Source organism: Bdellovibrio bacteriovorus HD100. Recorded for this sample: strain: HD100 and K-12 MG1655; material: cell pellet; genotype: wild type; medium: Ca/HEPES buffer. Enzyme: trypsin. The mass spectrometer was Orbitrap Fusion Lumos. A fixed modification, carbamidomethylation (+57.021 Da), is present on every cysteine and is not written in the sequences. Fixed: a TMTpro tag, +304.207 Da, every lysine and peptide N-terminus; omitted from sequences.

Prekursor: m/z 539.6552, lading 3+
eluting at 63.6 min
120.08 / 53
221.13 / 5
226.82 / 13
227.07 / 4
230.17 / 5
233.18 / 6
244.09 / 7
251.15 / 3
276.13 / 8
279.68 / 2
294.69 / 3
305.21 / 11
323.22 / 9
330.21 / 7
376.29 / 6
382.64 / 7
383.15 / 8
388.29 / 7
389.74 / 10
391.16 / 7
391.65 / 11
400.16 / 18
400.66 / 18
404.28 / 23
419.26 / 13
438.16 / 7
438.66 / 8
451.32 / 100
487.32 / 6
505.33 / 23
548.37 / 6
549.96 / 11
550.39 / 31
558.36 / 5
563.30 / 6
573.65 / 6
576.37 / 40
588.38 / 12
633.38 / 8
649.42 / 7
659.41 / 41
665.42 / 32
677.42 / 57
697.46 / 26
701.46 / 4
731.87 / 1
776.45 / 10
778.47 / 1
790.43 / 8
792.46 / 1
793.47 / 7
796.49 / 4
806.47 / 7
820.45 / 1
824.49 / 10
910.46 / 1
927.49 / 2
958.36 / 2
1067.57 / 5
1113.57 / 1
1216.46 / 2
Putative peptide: VTATFQDVK (confidence 0.99)
Chemical formula: C61[13C]14H123N13[15N]4O21 | Calculated mass: 1615.9431 Da | Share of listed intensity explained: 66% | Bonds covered: 8 of 8 | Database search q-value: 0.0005 | Protein match: Activator of Hsp90 ATPase homologue 1/2-like C-terminal domain-containing protein (Bd3667, Q6MH87) | Residues: 100-108 | Protein's organism: Bdellovibrio bacteriovorus | Precursor neutral mass: 1615.944 Da
Peaks accounted for:
m/z 120.08: imm(F)
m/z 244.09: internal-QD
m/z 276.13: internal-FQ
m/z 305.21: cleaved tag
m/z 376.29: a1
m/z 391.16: internal-FQD
m/z 404.28: b1
m/z 451.32: y1
m/z 487.32: b2-H2O
m/z 505.33: b2
m/z 548.37: a3
m/z 550.39: y2
m/z 558.36: b3-H2O
m/z 576.37: b3
m/z 649.42: a4
m/z 659.41: b4-H2O
m/z 665.42: y3
m/z 677.42: b4
m/z 776.45: y4-NH3
m/z 793.47: y4
m/z 796.49: a5
m/z 806.47: b5-H2O
m/z 824.49: b5
m/z 1067.57: b7